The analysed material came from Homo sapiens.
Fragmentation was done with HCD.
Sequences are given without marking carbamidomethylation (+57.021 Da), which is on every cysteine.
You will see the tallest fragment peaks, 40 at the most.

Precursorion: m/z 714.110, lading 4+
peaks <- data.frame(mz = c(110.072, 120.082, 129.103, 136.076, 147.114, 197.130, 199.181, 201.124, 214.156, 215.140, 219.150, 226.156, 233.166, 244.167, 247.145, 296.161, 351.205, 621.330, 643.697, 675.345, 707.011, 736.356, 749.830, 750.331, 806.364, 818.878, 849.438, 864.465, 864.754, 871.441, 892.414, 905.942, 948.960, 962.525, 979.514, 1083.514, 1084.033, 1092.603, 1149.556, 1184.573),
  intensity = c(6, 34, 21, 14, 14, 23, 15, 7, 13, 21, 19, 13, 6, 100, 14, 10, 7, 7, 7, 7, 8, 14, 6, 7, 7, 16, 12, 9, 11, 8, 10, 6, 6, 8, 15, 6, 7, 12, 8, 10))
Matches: {"QIAMEN[Deamidated]IHSEMYSLLIDTYIKDPK": "35%", "QIAMENIHSEMYSLLIDTYIKDPK isolated at M+1": "15%", "Q[Deamidated]IAMENIHSEMYSLLIDTYIKDPK": "10%", "something else": "40%"}
Neutral mass: 2852.411 Da
Annotated peaks, assuming the first:
m/z 244.167: y2
m/z 129.103: y1-18
m/z 979.514: y8
m/z 136.076: imm. Y
m/z 147.114: y1
m/z 214.156: a2
m/z 226.156: y2-18
m/z 1092.603: y9
m/z 296.161: b3-17
m/z 110.072: imm. H